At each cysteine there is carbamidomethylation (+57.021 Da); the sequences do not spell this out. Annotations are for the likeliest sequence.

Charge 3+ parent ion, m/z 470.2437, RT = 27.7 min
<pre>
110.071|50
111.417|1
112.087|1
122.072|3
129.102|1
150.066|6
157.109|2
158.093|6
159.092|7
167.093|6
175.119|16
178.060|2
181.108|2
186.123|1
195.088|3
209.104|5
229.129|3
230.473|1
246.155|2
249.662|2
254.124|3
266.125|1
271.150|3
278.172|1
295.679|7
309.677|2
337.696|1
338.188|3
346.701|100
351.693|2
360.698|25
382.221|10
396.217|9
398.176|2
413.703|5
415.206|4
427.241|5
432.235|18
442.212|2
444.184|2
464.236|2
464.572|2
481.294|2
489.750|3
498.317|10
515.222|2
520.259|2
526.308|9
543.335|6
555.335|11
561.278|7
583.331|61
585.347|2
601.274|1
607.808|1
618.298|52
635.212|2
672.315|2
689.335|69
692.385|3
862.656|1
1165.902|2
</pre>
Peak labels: 175.119 y1; 246.155 y2; 432.235 y3; 561.278 y4; 618.298 y5; 689.335 y6; 413.703 y7++; 442.212 y8++; 520.259 y10++; 271.150 b2; 427.241 b4; 526.308 b5; 583.331 b6; 360.698 b7++; 396.217 b8++; 157.109 y1-H2O; 158.093 y1-NH3; 229.129 y2-NH3; 415.206 y3-NH3; 601.274 y5-NH3; 672.315 y6-NH3; 254.124 b2-NH3; 351.693 b7-H2O++; 498.317 a5; 555.335 a6; 464.236 prec-H2O+++; 464.572 prec-NH3+++; 167.093 internal GH-CO; 181.108 internal HA-CO; 195.088 internal GH; 209.104 internal HA; 266.125 internal GHA; 444.184 internal AGEW; 110.071 H immonium; 112.087 R-NH3 immonium; 159.092 W immonium
Suggested sequence: [+43.0058]-ARVGVGHAGEWAR
Certainty: almost certain
Modified residues: carbamylation on the N-terminus
Bond coverage: 11 of 12

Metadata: Derived from Homo sapiens. The peptide ions were fragmented by HCD.